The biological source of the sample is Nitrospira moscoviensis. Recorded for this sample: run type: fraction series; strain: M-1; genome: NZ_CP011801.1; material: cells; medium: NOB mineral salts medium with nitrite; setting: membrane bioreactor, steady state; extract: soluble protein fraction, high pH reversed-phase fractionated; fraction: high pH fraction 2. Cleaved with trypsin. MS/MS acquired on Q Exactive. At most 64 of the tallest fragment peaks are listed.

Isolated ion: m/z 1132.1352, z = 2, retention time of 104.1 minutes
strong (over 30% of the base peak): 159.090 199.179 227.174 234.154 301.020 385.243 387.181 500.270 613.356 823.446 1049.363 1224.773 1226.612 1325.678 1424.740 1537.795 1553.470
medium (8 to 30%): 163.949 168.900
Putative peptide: LLIDTGLIVVSTTNPFGLAYR (confidence 90%)
Elemental formula: C105H171N25O30
Cleavages seen: 6 of 20
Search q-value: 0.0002
Order not shown by the fragments: I3-G6, S11-N14, P15-R21
Annotated peaks: [(199.179, "a2+"), (227.174, "b2+"), (385.243, "internal-TGLI"), (613.356, "b6+"), (823.446, "y7+"), (1226.612, "y11+"), (1325.678, "y12+"), (1424.740, "y13+")]